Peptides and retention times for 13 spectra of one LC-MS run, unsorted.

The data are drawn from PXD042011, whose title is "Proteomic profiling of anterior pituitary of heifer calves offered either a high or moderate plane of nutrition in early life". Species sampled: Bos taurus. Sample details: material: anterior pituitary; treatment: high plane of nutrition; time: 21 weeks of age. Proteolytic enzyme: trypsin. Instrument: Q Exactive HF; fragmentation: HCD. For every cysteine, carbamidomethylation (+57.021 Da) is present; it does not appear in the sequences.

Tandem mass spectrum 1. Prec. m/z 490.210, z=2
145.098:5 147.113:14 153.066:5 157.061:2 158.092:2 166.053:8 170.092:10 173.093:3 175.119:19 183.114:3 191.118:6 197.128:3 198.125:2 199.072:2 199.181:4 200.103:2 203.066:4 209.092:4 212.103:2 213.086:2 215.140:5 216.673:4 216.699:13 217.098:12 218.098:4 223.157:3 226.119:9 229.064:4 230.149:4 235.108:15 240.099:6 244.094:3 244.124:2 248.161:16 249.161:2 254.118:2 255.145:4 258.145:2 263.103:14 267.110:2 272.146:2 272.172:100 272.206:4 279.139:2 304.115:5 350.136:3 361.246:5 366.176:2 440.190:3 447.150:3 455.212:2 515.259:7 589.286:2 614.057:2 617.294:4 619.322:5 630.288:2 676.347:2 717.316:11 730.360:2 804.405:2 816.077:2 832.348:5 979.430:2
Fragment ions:
175.119 → y1 +R
272.172 → y2 +P
515.259 → y5 +AGD
630.288 → y6 +D
717.316 → y7 +S
832.348 → y8 +D
263.103 → b2 +FD
350.136 → b3 +S
158.092 → y1-NH3
255.145 → y2-NH3
447.150 → b4-H2O
235.108 → a2
203.066 → int. DS
213.086 → int. DP
244.094 → int. DAG
Likeliest peptide: FDSDAGDPR, confident, 99%
tR = 14.0 min

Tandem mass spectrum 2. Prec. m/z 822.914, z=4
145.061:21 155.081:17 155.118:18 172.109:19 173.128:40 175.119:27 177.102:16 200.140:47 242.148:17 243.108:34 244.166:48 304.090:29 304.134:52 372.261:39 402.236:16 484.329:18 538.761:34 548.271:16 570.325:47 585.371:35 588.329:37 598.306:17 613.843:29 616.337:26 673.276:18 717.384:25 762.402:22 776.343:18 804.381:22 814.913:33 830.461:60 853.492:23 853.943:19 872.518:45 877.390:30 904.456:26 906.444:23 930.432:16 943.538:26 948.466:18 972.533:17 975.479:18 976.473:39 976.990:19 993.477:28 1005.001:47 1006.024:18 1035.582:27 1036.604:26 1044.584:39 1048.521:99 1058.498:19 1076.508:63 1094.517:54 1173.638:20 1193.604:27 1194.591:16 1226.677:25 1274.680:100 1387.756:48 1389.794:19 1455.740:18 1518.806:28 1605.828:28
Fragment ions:
244.166 → y2 +PK
372.261 → y3 +K
588.329 → y5 +TD
717.384 → y6 +E
830.461 → y7 +I
943.538 → y8 +I
1044.584 → y9 +T
1173.638 → y10 +E
1274.680 → y11 +T
1387.756 → y12 +I
1518.806 → y13 +M
1605.828 → y14 +S
853.943 → y15++ +T
904.456 → y16++ +T
1005.001 → y19++ +GGS
1048.521 → y20++ +S
200.140 → b2 +KA
762.402 → b8
906.444 → b10 +GS
993.477 → b11 +S
1094.517 → b12 +T
1193.604 → b13 +V
1058.498 → b23++
570.325 → y5-H2O
598.306 → b7-NH3
975.479 → b11-H2O
1076.508 → b12-H2O
538.761 → b12-H2O++
877.390 → b20-NH3++
145.061 → int. GS
155.081 → int. PG
Likeliest peptide: KAPGFGGFGSSTVSGGSTTSMITETIIETDKPK, confident, 99%
tR = 74.5 min

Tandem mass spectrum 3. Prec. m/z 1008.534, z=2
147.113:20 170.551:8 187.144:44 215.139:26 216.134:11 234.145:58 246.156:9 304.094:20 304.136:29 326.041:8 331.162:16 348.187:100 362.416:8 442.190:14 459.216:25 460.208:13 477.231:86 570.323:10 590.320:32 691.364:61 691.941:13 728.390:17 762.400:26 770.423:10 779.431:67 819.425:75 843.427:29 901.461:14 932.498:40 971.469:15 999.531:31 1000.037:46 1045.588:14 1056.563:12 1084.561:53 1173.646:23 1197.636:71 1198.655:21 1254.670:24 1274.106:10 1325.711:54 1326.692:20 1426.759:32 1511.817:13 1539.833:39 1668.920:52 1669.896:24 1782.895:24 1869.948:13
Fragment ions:
147.113 → y1 +K
234.145 → y2 +S
348.187 → y3 +N
477.231 → y4 +E
590.320 → y5 +I
691.364 → y6 +T
762.400 → y7 +A
819.425 → y8 +G
932.498 → y9 +L
1045.588 → y10 +I
1173.646 → y11 +Q
779.431 → y14++ +LRD
901.461 → y16++ +ED
215.139 → b2 +TI
459.216 → b4 +ED
728.390 → b6 +LR
843.427 → b7 +D
971.469 → b8 +Q
1084.561 → b9 +I
1197.636 → b10 +L
1254.670 → b11 +G
1325.711 → b12 +A
1426.759 → b13 +T
1539.833 → b14 +I
770.423 → b14++
1782.895 → b16 +EN
1869.948 → b17 +S
216.134 → y2-H2O
331.162 → y3-NH3
460.208 → y4-NH3
187.144 → a2
1056.563 → a9
999.531 → p-H2O++
1000.037 → p-NH3++
Likeliest peptide: TIEDLRDQILGATIENSK, confident, 99%
tR = 73.4 min

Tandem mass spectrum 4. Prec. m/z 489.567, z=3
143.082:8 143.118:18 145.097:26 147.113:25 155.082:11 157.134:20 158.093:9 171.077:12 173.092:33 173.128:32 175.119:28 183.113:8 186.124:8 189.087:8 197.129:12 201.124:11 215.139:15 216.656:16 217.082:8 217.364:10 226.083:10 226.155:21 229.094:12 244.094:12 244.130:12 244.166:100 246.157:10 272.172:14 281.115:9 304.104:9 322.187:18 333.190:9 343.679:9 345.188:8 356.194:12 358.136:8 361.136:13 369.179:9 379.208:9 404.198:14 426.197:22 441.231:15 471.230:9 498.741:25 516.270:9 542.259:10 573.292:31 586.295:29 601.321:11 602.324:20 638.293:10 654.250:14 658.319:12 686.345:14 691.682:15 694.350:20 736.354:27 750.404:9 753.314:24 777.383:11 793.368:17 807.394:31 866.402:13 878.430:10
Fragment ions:
147.113 → y1 +K
244.166 → y2 +P
333.190 → y6++
441.231 → y8++ +TD
498.741 → y9++ +D
229.094 → b3 +GGN
358.136 → b4 +E
226.155 → y2-H2O
Likeliest peptide: GGNELDTDNHAVPK, confident, 99%
tR = 15.8 min

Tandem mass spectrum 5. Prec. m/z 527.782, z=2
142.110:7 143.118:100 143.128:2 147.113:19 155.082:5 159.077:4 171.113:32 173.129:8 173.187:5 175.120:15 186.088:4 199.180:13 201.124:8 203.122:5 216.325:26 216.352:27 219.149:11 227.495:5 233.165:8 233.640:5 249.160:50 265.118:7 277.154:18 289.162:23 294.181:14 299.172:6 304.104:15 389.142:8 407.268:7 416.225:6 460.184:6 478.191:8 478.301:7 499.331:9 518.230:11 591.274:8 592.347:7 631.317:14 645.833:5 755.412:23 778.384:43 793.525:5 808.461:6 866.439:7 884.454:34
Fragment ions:
147.113 → y1 +K
294.181 → y2 +F
407.268 → y3 +L
478.301 → y4 +A
592.347 → y5 +N
755.412 → y6 +Y
884.454 → y7 +E
171.113 → b2 +AV
277.154 → y2-NH3
866.439 → y7-H2O
143.118 → a2
186.088 → int. NA
299.172 → int. NAL
478.191 → int. EYNA
Likeliest peptide: AVEYNALFK, confident, 99%
tR = 52.4 min

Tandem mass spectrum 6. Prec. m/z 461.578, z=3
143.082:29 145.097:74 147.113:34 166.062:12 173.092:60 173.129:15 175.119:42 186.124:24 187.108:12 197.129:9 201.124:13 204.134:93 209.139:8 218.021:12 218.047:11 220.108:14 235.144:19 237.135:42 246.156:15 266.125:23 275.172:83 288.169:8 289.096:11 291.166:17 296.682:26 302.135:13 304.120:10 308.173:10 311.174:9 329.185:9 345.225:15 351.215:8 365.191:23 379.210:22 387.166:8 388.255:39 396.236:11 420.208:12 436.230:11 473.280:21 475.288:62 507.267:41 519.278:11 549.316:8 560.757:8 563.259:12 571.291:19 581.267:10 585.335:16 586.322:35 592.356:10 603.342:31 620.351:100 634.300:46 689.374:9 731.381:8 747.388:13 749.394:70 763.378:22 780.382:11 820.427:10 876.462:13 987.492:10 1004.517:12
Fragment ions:
147.113 → y1 +K
204.134 → y2 +G
275.172 → y3 +A
388.255 → y4 +L
475.288 → y5 +S
603.342 → y6 +Q
763.378 → y7 +C
876.462 → y8 +L
1004.517 → y9 +Q
571.291 → y10++ +H
143.082 → b2 +AA
379.210 → b4 +VH
507.267 → b5 +Q
620.351 → b6 +L
780.382 → b7 +C
186.124 → y2-H2O
187.108 → y2-NH3
585.335 → y6-H2O
586.322 → y6-NH3
987.492 → y9-NH3
351.215 → a4
592.356 → a6
173.129 → int. SL-CO
201.124 → int. SL
209.139 → int. VH-CO
237.135 → int. VH
266.125 → int. HQ
289.096 → int. CQ
308.173 → int. AVH
311.174 → int. QSL-H2O
329.185 → int. QSL
365.191 → int. VHQ
436.230 → int. AVHQ
Likeliest peptide: AAVHQLCQSLAGK, confident, 99%
Likely interfering peptide: TAEFQVAR (2+, m/z 461.24): b2 173.092, y1 175.119, y2 246.156, b3 302.135, y3 345.225, y4 473.280, y6 749.394, y7 820.427
tR = 22.2 min

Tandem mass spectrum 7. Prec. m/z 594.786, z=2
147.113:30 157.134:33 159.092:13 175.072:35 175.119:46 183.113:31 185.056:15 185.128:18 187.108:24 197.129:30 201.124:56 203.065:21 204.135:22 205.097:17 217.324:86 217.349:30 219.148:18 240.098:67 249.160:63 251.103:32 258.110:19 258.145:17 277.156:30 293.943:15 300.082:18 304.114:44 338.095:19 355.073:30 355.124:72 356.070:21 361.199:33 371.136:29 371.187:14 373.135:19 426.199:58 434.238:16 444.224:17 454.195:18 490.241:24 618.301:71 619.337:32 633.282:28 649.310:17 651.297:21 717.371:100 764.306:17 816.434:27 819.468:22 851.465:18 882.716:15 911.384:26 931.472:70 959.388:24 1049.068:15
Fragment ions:
175.119 → y1 +R
361.199 → y2 +W
490.241 → y3 +E
618.301 → y4 +Q
717.371 → y5 +V
816.434 → y6 +V
931.472 → y7 +D
258.110 → b2 +EQ
373.135 → b3 +D
240.098 → b2-H2O
355.124 → b3-H2O
454.195 → b4-H2O
159.092 → Imm-W
Likeliest peptide: EQDVVQEWR, confident, 99%
tR = 35.3 min

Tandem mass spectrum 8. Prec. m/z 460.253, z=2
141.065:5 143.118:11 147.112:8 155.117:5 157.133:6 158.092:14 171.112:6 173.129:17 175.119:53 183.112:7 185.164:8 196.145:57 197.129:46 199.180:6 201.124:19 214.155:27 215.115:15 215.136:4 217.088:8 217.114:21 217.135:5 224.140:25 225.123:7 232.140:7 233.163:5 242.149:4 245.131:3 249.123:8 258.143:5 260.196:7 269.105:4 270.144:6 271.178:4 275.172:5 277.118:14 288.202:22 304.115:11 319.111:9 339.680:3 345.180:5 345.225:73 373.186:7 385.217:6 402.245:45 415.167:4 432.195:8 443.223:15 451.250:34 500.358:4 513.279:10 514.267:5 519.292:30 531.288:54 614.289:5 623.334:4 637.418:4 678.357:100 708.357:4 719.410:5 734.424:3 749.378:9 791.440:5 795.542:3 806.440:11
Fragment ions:
175.119 → y1 +R
288.202 → y2 +L
402.245 → y3 +N
531.288 → y4 +E
678.357 → y5 +F
339.680 → y5++
791.440 → y6 +L
242.149 → b2 +QL
158.092 → y1-NH3
271.178 → y2-NH3
385.217 → y3-NH3
513.279 → y4-H2O
514.267 → y4-NH3
224.140 → b2-H2O
225.123 → b2-NH3
614.289 → b5-H2O
214.155 → a2
451.250 → p-H2O++
249.123 → int. FE-CO
277.118 → int. FE
Likeliest peptide: QLFENLR, confident, 99%
tR = 43.1 min

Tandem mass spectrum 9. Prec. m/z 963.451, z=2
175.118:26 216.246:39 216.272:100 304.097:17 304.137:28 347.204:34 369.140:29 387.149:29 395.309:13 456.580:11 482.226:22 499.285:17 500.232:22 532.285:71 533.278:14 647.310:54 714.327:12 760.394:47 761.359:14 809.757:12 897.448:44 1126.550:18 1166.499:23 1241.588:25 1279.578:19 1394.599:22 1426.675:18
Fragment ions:
175.118 → y1 +R
347.204 → y3 +AT
532.285 → y5 +GQ
647.310 → y6 +D
760.394 → y7 +L
897.448 → y8 +H
1126.550 → y10 +TQ
1241.588 → y11 +D
1426.675 → y13 +GQ
387.149 → b4
500.232 → b5 +L
1166.499 → b11
1279.578 → b12 +L
1394.599 → b13 +D
761.359 → y14-H2O++
369.140 → b4-H2O
482.226 → b5-H2O
Likeliest peptide: [Gln->pyro-Glu]-QTSSLGQDTQHLDGQATR, confident, 99%
tR = 31.2 min

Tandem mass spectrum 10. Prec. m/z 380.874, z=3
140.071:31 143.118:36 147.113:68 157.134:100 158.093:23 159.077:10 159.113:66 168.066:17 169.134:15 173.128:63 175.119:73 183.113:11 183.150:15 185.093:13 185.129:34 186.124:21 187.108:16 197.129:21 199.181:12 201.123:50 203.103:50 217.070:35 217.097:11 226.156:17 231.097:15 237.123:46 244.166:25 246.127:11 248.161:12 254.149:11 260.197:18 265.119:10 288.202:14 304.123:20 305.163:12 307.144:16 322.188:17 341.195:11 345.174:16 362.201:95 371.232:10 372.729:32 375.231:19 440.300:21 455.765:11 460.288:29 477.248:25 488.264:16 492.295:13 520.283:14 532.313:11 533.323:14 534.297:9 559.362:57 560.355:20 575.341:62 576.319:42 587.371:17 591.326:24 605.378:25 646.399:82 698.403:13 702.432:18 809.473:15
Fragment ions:
147.113 → y1 +K
533.323 → y4 +RVM
646.399 → y5 +L
809.473 → y6 +Y
455.765 → y7++ +T
520.283 → y8++ +E
231.097 → b2 +TE
203.103 → a2
Likeliest peptide: TETYLRVMK, confident, 99%
tR = 27.6 min

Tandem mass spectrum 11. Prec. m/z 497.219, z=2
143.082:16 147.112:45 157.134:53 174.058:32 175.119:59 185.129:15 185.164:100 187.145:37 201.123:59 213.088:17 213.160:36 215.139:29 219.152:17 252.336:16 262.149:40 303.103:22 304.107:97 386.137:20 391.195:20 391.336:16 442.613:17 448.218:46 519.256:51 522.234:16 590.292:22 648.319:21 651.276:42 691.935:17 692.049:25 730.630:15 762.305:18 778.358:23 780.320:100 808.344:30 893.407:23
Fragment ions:
175.119 → y1 +R
391.195 → y3 +SE
448.218 → y4 +G
519.256 → y5 +A
590.292 → y6 +A
174.058 → b1 +[Acetyl]-M
303.103 → b2 +E
386.137 → b3-H2O
Likeliest peptide: [Acetyl]-METAAGSER, confident, 99%
tR = 19.8 min

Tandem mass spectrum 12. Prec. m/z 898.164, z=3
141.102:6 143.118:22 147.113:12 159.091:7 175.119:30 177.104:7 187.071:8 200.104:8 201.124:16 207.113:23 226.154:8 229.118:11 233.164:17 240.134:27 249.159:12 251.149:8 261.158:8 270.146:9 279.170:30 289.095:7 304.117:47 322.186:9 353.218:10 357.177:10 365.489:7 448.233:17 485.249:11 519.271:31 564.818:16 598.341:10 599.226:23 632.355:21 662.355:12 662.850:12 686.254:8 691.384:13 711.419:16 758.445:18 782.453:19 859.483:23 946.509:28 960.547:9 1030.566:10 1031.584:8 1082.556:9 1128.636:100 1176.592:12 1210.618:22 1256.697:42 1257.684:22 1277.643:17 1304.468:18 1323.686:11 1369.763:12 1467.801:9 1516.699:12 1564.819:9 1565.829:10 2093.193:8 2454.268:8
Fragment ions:
175.119 → y1 +R
758.445 → y7
859.483 → y8 +T
960.547 → y9 +T
1031.584 → y10 +A
1128.636 → y11 +P
564.818 → y11++
1256.697 → y13 +GA
1369.763 → y14 +L
251.149 → b2 +HL
322.186 → b3 +A
485.249 → b4 +Y
598.341 → b5 +L
711.419 → b6 +L
782.453 → b7 +A
1082.556 → b10 +DQG
1210.618 → b11 +Q
1323.686 → b12 +L
662.355 → b12++
1564.819 → b15 +LGA
187.071 → int. AD
201.124 → int. LS
240.134 → int. APA
270.146 → int. PAT
1565.829 → b15 isotope
Likeliest peptide: HLAYLLADQGQLLGAPATTGLSQVVR, confident, 99%
tR = 87.6 min

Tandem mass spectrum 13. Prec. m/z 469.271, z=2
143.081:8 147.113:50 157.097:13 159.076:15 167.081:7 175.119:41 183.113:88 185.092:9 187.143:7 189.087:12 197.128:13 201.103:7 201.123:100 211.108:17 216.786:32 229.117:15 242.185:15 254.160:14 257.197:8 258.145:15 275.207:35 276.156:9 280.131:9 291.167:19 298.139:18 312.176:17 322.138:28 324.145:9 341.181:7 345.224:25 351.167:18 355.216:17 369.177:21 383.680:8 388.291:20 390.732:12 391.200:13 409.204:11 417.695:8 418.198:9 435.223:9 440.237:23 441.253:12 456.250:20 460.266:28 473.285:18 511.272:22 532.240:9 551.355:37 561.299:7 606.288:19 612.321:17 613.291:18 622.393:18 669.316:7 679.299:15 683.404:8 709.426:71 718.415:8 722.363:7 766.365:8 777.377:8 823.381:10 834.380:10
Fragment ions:
147.113 → y1 +K
275.207 → y2 +K
388.291 → y3 +I
551.355 → y4 +Y
622.393 → y5 +A
709.426 → y6 +S
355.216 → y6++
229.117 → b2 +EV
257.197 → y2-H2O
211.108 → b2-H2O
298.139 → b3-H2O
369.177 → b4-H2O
532.240 → b5-H2O
201.123 → a2
460.266 → p-H2O++
258.145 → int. VSA
322.138 → int. SAY
435.223 → int. SAYI
Likeliest peptide: EVSAYIKK, confident, 99%
tR = 15.5 min